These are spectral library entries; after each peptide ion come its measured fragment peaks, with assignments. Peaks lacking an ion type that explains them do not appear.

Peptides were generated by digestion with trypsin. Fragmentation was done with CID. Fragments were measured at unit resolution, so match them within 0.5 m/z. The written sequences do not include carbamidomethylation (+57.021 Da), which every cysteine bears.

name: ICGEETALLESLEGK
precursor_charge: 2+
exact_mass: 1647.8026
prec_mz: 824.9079
mz: [533.2,662.2,758.4,761.3,775.5,815.6,874.5,888.6,959.5,960.6,987.5,1060.4,1116.6,1189.5,1375.7,1376.7]
y: [15.2,26.2,16.3,24.2,47.3,100.0,27.6,42.8,30.1,16.1,15.4,18.2,18.0,34.1,37.9,20.5]
assignment: ["y5","y6 or a6","y7-NH3","b7","y7","precursor-H2O 2+","b8","y8","y9","y9 isotope","b9","y10","b10","y11","y13","y13 isotope"]
Posterior probability: 99%

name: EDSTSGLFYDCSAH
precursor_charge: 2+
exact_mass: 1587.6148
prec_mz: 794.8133
mz: [589.2,690.3,752.3,753.4,785.6,819.3,837.3,899.3,900.3,1012.3,1069.4,1070.4,1156.4]
y: [34.8,19.8,70.3,37.3,61.7,15.1,12.7,100.0,29.7,16.2,29.6,11.5,22.4]
assignment: ["y5","b7","y6","y6 isotope","precursor-H2O 2+","b8-H2O","b8","y7","y7 isotope","y8","y9","y9 isotope","y10"]
Posterior probability: 99%

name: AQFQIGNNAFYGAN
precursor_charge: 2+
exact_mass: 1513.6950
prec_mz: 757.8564
mz: [347.1,424.2,475.1,571.2,588.3,589.2,748.5,873.4,910.3,927.4,928.3,944.5,1040.5,1041.5,1074.5,1091.5,1092.6,1254.5,1255.5]
y: [16.1,32.7,25.6,33.5,72.1,16.1,86.2,18.1,17.0,100.0,27.5,23.1,53.5,25.2,20.4,42.3,23.5,40.6,25.0]
assignment: ["b3","y4","b4","y5 or b5-NH3","b5","b5 isotope","precursor-H2O 2+","b8","y9-NH3","y9","y9 isotope","b9","y10","y10 isotope","b10-NH3","b10","b10 isotope","b11","b11 isotope"]
Posterior probability: 99%